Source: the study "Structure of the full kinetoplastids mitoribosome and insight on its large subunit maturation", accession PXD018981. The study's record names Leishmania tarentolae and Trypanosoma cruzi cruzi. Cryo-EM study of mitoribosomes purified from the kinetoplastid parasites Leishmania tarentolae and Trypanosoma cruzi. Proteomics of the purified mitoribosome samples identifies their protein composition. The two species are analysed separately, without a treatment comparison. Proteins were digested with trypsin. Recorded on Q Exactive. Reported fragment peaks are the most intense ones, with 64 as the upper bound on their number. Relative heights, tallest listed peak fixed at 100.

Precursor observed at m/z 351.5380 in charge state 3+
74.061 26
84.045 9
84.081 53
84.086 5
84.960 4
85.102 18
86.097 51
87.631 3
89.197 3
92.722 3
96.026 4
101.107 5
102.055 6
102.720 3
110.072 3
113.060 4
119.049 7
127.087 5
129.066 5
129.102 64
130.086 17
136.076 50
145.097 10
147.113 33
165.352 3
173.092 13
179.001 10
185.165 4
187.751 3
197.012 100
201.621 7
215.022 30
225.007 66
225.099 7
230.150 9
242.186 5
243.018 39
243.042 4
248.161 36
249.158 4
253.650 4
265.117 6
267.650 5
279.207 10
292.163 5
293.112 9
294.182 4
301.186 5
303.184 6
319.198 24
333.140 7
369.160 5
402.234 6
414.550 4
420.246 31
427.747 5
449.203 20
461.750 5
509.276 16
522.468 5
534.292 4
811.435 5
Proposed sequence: LKYEVTATK
Certainty: 0.99
Lower-ranked matches: none found
Mods: none; Chemical formula: C48H81N11O15; Error: +0.8 ppm; Intensity explained: 49%; Backbone bonds with an ion: 6 of 8; Protein: Uncharacterized protein (C3747_64g725c, A0A2V2WK72); Protein positions: 111-119; Precursor neutral mass: 1051.592 Da; Order taken from the database: L1-K2, Y3-E4
Ion assignments:
mz,ion
74.06,y1^2
84.05,imm. E-H2O
84.08,imm. K-NH3
86.10,imm. L/I
101.11,imm. K
102.06,imm. E
129.10,y1-H2O
130.09,y1-NH3
136.08,imm. Y
147.11,y1
201.62,y4-H2O^2
230.15,y2-H2O
242.19,b2
248.16,y2
267.65,b4^2
301.19,y3-H2O
319.20,y3
402.23,y4-H2O
420.25,y4
461.75,y8-NH3^2
534.29,b4